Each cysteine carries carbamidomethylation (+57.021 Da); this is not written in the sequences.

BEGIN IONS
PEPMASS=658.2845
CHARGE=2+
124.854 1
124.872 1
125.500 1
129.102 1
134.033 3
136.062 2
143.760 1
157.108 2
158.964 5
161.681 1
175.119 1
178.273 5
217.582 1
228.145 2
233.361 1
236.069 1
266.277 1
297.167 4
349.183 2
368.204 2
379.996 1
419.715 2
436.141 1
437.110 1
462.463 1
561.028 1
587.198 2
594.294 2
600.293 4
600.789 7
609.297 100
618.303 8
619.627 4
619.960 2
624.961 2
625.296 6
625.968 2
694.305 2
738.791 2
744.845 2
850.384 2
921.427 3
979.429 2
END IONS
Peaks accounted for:
m/z 175.119: y1
m/z 349.183: y3
m/z 694.305: y6
m/z 850.384: y8
m/z 921.427: y9
m/z 228.145: b2
m/z 157.108: y1-H2O
m/z 297.167: b3-H3PO4
m/z 368.204: b4-H3PO4
m/z 609.297: precursor-H3PO4^2+
Candidate: RAS(+79.97)AGVESESSR
Conf.: 0.99
Modified residues: phosphorylation on S3 | Molecular formula: C47H83N18O24P | Precursor error: -1.6 ppm | Explained intensity: 60% | Bonds covered: 6 of 11 | Observed mass: 1314.554 Da | Stretches of unproven order: R1-A2, G5-V6, E7-E9

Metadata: The study's record names Saccharomyces cerevisiae and Homo sapiens. Experimental condition: extract: phosphopeptides (Fe(III)-IMAC enrichment). The data come from Orbitrap Fusion Lumos.